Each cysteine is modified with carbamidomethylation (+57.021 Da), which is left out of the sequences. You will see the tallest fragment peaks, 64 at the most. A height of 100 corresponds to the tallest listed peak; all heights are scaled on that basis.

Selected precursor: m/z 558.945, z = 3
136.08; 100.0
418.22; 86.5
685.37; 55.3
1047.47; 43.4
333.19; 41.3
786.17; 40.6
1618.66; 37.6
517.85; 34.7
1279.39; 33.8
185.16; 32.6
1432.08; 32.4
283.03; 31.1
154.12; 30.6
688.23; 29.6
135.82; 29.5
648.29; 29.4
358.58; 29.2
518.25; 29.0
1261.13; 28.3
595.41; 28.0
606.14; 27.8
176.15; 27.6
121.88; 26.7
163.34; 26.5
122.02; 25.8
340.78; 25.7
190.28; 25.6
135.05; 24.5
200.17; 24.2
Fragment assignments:
- y5, 648.29
- y9, 1047.47
- b3, 418.22
- b6, 685.37
Interpretation: RFNPIGVENTEENR
Confidence: good
Could also be: none close
Formula: C70H111N23O25; Monoisotopic mass: 1673.8121 Da; Share of listed intensity explained: 21%; Backbone bonds with an ion: 4 of 13; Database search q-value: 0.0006; Taxon: Sparus aurata; Order not shown by the fragments: R1-N3, P4-I5, V7-N9, T10-R14

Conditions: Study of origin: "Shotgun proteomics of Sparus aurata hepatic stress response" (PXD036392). The sample under study is from Sparus aurata. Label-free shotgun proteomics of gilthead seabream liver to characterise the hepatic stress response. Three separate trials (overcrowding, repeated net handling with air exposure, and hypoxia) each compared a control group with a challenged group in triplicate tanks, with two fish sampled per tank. The sample: material: liver; trial: hypoxia; time: 48 h. Digestion of the proteins employed trypsin. Measurements were performed with Q Exactive as the instrument.